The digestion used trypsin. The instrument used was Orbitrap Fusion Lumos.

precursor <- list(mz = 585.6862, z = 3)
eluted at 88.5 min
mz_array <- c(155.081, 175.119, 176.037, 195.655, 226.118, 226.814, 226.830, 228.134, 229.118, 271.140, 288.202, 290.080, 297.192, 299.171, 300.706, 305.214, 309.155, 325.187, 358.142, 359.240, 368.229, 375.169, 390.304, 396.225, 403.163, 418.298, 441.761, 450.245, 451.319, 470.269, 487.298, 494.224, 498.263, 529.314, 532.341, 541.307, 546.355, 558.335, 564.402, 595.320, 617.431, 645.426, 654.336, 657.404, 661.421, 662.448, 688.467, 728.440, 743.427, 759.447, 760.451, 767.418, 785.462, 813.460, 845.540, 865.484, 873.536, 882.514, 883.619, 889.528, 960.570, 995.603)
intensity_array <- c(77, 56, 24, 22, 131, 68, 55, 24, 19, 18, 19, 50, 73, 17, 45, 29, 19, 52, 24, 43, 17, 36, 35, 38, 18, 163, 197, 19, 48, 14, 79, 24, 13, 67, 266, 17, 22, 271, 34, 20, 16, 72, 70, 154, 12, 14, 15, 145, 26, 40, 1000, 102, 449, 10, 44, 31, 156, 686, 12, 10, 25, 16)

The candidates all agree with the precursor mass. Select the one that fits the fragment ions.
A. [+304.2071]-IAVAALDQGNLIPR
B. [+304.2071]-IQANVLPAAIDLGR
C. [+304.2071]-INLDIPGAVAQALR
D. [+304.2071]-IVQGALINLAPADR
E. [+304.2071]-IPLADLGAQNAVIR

[+304.2071]-INLDIPGAVAQALR, candidate C. Match counts for b and y ions: 2 for A, 3 for B, 16 for C, 3 for D and 3 for E.

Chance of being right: 0.99
Labelled peaks: {"internal PG": 155.081, "y(1)+": 175.119, "internal PGA": 226.118, "internal NL": 228.134, "internal LD": 229.118, "internal AQA": 271.140, "y(2)+": 288.202, "internal VAQ": 299.171, "tag ion": 305.214, "internal PGAV": 325.187, "y(3)+": 359.240, "a(1)+": 390.304, "internal PGAVA": 396.225, "b(1)+": 418.298, "y(9)++": 441.761, "y(4)-NH3+": 470.269, "y(4)+": 487.298, "b(2)+": 532.341, "y(5)-NH3+": 541.307, "y(5)+": 558.335, "a(3)+": 617.431, "b(3)+": 645.426, "y(6)+": 657.404, "y(7)+": 728.440, "b(4)-NH3+": 743.427, "b(4)+": 760.451, "y(8)+": 785.462, "a(5)+": 845.540, "y(9)-NH3+": 865.484, "b(5)+": 873.536, "y(9)+": 882.514, "y(10)+": 995.603}